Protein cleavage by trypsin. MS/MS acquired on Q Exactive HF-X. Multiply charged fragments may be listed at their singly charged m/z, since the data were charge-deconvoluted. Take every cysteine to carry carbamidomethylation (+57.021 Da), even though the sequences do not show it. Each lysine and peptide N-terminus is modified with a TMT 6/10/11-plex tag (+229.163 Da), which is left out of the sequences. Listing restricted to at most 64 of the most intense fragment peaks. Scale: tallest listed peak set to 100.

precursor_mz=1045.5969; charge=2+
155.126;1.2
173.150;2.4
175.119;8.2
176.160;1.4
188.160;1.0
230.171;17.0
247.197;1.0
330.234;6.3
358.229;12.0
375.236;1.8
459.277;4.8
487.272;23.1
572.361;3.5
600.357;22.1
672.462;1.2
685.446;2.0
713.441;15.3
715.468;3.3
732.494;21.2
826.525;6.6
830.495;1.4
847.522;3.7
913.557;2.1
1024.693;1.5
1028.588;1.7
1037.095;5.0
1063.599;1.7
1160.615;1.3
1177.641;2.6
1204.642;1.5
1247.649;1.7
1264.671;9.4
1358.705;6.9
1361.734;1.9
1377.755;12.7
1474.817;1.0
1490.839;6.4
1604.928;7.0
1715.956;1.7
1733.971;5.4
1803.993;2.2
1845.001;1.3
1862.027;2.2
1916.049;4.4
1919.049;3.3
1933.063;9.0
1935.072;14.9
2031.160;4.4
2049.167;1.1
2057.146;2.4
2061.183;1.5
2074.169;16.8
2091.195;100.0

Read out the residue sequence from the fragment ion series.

Precursor m/z 1045.5969 at 2+ works out to 2089.179 Da neutral mass.

From a start of water plus a proton (19.018), the y ions read from the C-terminal end:
y1 175.119: +156.101 = R
y3 375.236: +200.117 = a mass that would fit L/I + S, or T + V
y4 732.494: +357.258 = K(+229.16)
y5 847.522: +115.028 = D
y7 1063.599: +216.077 = a mass that would fit D + T, or E + S
y8 1177.641: +114.042 = N
y9 1264.671: +87.030 = S
y10 1377.755: +113.084 = L/I
y11 1490.839: +113.084 = L/I
The last y ion falls 599.35 short of MH+, which corresponds to a gap of unknown composition

From the N-terminus, the b series, with one proton (1.007) as its origin:
b1 358.229: +357.222 = Q with the terminal +229.16
b2 487.272: +129.043 = E
b3 600.357: +113.085 = L/I
b4 713.441: +113.084 = L/I
b5 826.525: +113.084 = L/I
b6 913.557: +87.032 = S
b? 1358.705: +445.148 = a gap of unknown composition
b? 1715.956: +357.251 = K(+229.16)
From the final b ion to the full peptide (MH+, water subtracted): 356.22 = a gap of unknown composition

Result: QELLLSN(216.077 Da)DK(200.117 Da)R, incomplete where a mass is shown. L stands for leucine or isoleucine, which have the same mass.

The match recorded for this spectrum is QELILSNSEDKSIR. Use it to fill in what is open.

216.077 = SE (calculated 216.075)
200.117 = SI (calculated 200.116)
Peptide mass: 2089.178 Da (calculated).

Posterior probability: 99%
Fragment annotation: 175.119 y1, 230.171 tag ion, 330.234 a1, 358.229 b1, 375.236 y3, 459.277 a2, 487.272 b2, 572.361 a3, 600.357 b3, 685.446 a4, 713.441 b4, 715.468 y4-NH3, 732.494 y4, 826.525 b5, 830.495 y5-NH3, 847.522 y5, 913.557 b6, 1063.599 y7, 1160.615 y8-NH3, 1177.641 y8, 1247.649 y9-NH3, 1264.671 y9, 1358.705 b10, 1377.755 y10, 1490.839 y11, 1715.956 b11